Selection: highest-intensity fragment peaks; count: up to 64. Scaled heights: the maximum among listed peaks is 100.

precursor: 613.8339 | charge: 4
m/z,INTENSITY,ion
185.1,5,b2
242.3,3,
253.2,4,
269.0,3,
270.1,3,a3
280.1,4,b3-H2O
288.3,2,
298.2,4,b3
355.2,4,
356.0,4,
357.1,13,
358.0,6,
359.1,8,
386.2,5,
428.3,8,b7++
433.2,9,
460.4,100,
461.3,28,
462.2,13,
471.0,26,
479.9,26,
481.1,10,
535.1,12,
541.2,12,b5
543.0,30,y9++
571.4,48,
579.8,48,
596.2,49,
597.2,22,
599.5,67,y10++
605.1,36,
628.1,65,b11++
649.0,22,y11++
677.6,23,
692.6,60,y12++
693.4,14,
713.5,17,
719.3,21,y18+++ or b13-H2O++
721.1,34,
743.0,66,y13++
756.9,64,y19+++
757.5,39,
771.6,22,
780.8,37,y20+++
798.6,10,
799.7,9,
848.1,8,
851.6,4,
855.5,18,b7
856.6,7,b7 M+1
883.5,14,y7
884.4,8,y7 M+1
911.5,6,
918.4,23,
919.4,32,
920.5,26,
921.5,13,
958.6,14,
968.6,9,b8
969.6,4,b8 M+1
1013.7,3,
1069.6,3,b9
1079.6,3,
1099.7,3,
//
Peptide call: IALQDKE(+57.02)ITSVLSNLHESNKR - 45%; alternatively IALQDK(+57.02)EITSVLSNLHESNKR - 20%; alternatively IALQD(+57.02)KEITSVLSNLHESNKR - 5%
Localization is not certain.
Measured neutral mass: 2451.306 Da

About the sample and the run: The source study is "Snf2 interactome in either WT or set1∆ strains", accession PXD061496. In terms of species, the sample is from Saccharomyces cerevisiae. Experimental condition: material: Snf2-GFP affinity purification; extract: GFP nanobody pull-down, in-gel trypsin digest. Proteins were cut into peptides with trypsin. Spectrometer: Orbitrap Fusion. Fragment tolerance: 0.5 m/z.